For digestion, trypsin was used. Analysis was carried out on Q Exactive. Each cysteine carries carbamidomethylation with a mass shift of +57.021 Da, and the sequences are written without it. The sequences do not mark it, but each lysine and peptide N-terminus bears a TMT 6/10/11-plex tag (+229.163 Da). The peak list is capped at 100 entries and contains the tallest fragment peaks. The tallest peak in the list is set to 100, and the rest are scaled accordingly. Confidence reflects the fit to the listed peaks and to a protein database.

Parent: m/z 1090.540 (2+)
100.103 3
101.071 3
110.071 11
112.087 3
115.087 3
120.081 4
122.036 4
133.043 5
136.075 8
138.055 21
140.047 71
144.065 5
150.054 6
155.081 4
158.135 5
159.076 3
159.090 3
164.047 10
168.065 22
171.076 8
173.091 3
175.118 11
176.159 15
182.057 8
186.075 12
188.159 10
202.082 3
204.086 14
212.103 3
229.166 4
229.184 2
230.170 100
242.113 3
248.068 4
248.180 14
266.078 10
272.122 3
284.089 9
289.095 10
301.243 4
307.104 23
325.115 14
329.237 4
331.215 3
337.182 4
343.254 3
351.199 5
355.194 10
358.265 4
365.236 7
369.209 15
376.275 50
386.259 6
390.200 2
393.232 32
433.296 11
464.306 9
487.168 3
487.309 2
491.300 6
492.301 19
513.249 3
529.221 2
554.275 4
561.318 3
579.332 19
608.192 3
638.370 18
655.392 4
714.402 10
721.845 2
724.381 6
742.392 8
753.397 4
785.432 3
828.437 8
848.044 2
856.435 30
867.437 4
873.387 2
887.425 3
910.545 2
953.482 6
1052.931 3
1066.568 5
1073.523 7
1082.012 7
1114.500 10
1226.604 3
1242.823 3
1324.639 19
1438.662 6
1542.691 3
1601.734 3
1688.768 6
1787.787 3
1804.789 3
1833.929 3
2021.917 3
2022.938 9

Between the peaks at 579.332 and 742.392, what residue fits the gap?
The gap equals 163.060 and corresponds to tyrosine (Y), which has a residue mass of 163.063.

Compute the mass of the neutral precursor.
2179.065 Da, i.e. (m/z − 1.00728) × 2.

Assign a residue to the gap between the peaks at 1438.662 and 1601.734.
The observed gap, 163.072, agrees with the residue mass of tyrosine (Y), 163.063.

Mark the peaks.
y1 +K	376.275
y2 +D	491.300
y3 +F	638.370
y4 +D	753.397
y5 +N	867.437
y7 +CS	1114.500
y9 +PI	1324.639
y10 +N	1438.662
y11 +Y	1601.734
y12 +S	1688.768
b1 +Y	393.232
b2 +V	492.301
b3 +S	579.332
b4 +Y	742.392
b5 +N	856.435
b6 +P	953.482
b7 +I	1066.568
b8 +C	1226.604
b11 +SND	1542.691
b13 +FD	1804.789
y1-H2O	358.265
b3-H2O	561.318
b4-H2O	724.381
b13-NH3	1787.787
a1	365.236
a2	464.306
a4	714.402
a5	828.437
p-NH3^2	1082.012
imm(F)	120.081
imm(C(cam))	133.043
imm(Y)	136.075
intact tag	230.170

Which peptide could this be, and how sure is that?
{"YVSYNPICSNDFDK": "very strong, 99%"}